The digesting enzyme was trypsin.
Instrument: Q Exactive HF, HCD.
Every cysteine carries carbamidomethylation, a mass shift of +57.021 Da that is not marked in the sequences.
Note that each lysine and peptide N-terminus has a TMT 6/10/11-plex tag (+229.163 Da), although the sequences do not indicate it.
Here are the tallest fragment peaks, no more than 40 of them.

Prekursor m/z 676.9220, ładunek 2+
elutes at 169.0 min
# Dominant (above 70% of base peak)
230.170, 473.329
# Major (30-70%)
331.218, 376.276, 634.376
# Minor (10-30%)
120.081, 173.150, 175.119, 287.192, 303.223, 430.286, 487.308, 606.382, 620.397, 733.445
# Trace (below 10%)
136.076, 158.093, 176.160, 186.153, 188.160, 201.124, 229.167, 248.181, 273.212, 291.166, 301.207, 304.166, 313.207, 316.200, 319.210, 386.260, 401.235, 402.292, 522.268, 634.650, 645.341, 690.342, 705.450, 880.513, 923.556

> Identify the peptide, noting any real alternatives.
TVGFVFPK
Match confidence: 99%

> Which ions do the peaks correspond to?
- imm F, 120.081
- cleaved tag, 230.170
- a1, 303.223
- internal VGF, 304.166
- b1, 331.218
- y1, 376.276
- a2, 402.292
- b2, 430.286
- y2, 473.329
- b3, 487.308
- a4, 606.382
- y3, 620.397
- b4, 634.376
- a5, 705.450
- b5, 733.445
- b6, 880.513
- y6, 923.556

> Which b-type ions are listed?
b1, b2, b3, b4, b5 and b6.

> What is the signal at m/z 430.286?
The signal at m/z 430.286 corresponds to b2, namely the first 2 residues (TV), charge 1+.

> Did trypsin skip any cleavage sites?
There are none.